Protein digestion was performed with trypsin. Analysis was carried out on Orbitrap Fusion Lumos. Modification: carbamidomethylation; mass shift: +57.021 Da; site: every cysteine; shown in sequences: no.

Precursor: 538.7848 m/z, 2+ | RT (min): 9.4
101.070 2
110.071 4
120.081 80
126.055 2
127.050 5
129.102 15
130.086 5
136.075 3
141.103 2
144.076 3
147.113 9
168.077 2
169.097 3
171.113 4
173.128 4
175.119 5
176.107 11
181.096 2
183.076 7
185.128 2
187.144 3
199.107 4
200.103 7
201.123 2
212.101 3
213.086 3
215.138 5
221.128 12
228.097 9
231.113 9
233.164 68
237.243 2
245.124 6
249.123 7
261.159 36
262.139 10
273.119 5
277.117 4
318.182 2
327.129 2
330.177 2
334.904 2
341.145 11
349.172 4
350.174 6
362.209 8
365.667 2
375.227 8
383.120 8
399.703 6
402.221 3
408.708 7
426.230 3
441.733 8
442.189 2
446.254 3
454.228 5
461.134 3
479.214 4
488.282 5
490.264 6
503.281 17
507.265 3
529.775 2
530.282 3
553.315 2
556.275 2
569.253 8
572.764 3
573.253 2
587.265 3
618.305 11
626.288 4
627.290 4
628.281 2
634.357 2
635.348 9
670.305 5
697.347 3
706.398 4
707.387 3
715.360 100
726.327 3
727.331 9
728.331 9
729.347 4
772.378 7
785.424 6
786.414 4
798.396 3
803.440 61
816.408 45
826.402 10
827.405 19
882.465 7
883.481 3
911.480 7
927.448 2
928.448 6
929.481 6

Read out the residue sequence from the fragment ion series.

Precursor: m/z 538.7848; charge: 2+; neutral mass: 1075.555 Da.

Beginning at water plus a proton (19.018), read the y ions from the C-terminus:
y1 147.113: +128.095 = K
y2 262.139: +115.026 = D
y3 375.227: +113.088 = L/I
y4 446.254: +71.027 = A
y5 503.281: +57.027 = G
y6 618.305: +115.024 = D
y7 715.360: +97.055 = P
y8 816.408: +101.048 = T
From the final y ion to the whole peptide (MH+): 260.15 = a gap (could be F + L/I, in either order)

b-ion series, N-terminus onward, starting at 1.007 (a proton):
b2 261.159: +260.152 = a gap (could be F + L/I, in either order)
b3 362.209: +101.050 = T

Putting the steps together: <gap 260.152>TPDGALDK. This is not a full sequence. Read L as L or I.

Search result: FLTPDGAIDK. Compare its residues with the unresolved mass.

Gap 260.152 -> FL (260.152)
Calculated mass 1075.555 Da; observed 1075.555 Da.

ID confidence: very high, 99%
Fragment annotation:
Imm-F	120.081
y1-18	129.102
y1-17	130.086
y1	147.113
internal TP-28	171.113
internal TP-18	181.096
internal AI	185.128
internal LT-28	187.144
internal TP	199.107
internal PD	213.086
internal LT	215.138
a2	233.164
b2	261.159
y2	262.139
internal PDGA	341.145
b3	362.209
y3	375.227
y8-18^2+	399.703
y8^2+	408.708
y4	446.254
internal PDGAI	454.228
y5	503.281
p-18^2+	529.775
b5-18	556.275
internal PDGAID	569.253
y6	618.305
y7-18	697.347
y7	715.360
y8-18	798.396
y8	816.408
y9-18	911.480